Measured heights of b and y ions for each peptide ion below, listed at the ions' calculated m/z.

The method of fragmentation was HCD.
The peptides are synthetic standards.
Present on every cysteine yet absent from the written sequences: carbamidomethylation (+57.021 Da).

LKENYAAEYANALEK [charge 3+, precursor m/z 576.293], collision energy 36
[147.113,2484] (y(1));
[242.186,1130] (b(2));
[276.155,3571] (y(2));
[324.671,316] (b(5)²⁺);
[360.190,202] (b(6)²⁺);
[371.229,872] (b(3));
[389.239,3589] (y(3));
[395.708,80] (b(7)²⁺);
[404.714,435] (y(7)²⁺);
[460.277,3801] (y(4));
[469.235,121] (y(8)²⁺);
[485.272,971] (b(4));
[540.272,233] (y(10)²⁺);
[574.320,6484] (y(5));
[645.357,9999] (y(6));
[648.335,2427] (b(5));
[719.372,2524] (b(6));
[790.409,2405] (b(7));
[807.394,195] (y(14)²⁺);
[808.420,7485] (y(7));
[919.452,3176] (b(8));
[937.463,2341] (y(8));
[1008.500,1774] (y(9));
[1079.537,217] (y(10));
[1082.515,139] (b(9))

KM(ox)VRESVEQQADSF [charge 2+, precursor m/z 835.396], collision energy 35
[166.086,7371] (y(1));
[253.118,9999] (y(2));
[368.145,3403] (y(3));
[488.250,2993] (b(8)²⁺);
[531.307,1713] (b(4));
[552.279,9780] (b(9)²⁺);
[616.309,4258] (b(10)²⁺);
[651.827,2316] (b(11)²⁺);
[709.341,3683] (b(12)²⁺);
[747.382,2394] (b(6));
[752.857,1654] (b(13)²⁺);
[846.450,5580] (b(7));
[975.493,9227] (b(8));
[1103.551,5744] (b(9))

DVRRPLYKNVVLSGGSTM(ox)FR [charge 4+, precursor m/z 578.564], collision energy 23
[175.119,655] (y(1));
[322.187,486] (y(2));
[329.155,627] (y(5)²⁺);
[357.666,512] (y(6)²⁺);
[386.176,1500] (y(7)²⁺);
[414.575,542] (b(10)³⁺);
[429.692,3952] (y(8)²⁺);
[447.598,7240] (b(11)³⁺);
[469.223,659] (y(3));
[485.293,9999] (b(12)³⁺);
[486.234,2842] (y(9)²⁺);
[514.303,3999] (b(13)³⁺);
[527.305,962] (b(4));
[533.311,2414] (b(14)³⁺);
[552.318,1315] (b(15)³⁺);
[563.299,1223] (y(15)³⁺);
[570.270,2071] (y(4));
[571.825,852] (b(9)²⁺);
[621.359,1960] (b(10)²⁺);
[657.302,1686] (y(5));
[670.893,7543] (b(11)²⁺);
[714.324,2561] (y(6));
[727.436,6132] (b(12)²⁺);
[770.952,2197] (b(13)²⁺);
[771.345,6747] (y(7));
[799.462,919] (b(14)²⁺);
[827.973,1279] (b(15)²⁺);
[858.377,9091] (y(8));
[971.461,4279] (y(9))

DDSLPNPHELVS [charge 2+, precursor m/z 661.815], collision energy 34
[106.050,1472] (y(1));
[205.118,1057] (y(2));
[231.061,6752] (b(2));
[318.093,9999] (b(3));
[431.177,453] (b(4));
[446.730,1483] (y(8)²⁺);
[584.304,816] (y(5));
[681.357,3662] (y(6));
[795.400,372] (y(7));
[892.452,4834] (y(8));
[1005.427,303] (b(9));
[1118.511,640] (b(10))

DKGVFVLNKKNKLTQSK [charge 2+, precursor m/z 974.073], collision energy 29
[234.145,722] (y(2));
[301.151,876] (b(3));
[362.203,2378] (y(3));
[400.219,2973] (b(4));
[463.251,4831] (y(4));
[547.287,1730] (b(5));
[576.335,2644] (y(5));
[646.356,3308] (b(6));
[704.430,856] (y(6));
[759.440,2186] (b(7));
[774.467,3996] (y(13)²⁺);
[793.475,1654] (b(14)²⁺);
[818.473,2624] (y(7));
[824.001,797] (y(14)²⁺);
[852.512,6137] (y(15)²⁺);
[857.504,6362] (b(15)²⁺);
[873.483,1171] (b(8));
[901.020,6020] (b(16)²⁺);
[916.559,9999] (y(16)²⁺);
[946.568,3291] (y(8));
[1001.578,1937] (b(9));
[1074.663,2159] (y(9));
[1129.673,1588] (b(10));
[1188.706,4228] (y(10));
[1301.790,4919] (y(11));
[1371.811,1229] (b(12));
[1400.858,2531] (y(12));
[1484.895,2029] (b(13));
[1547.927,2756] (y(13));
[1585.942,1086] (b(14))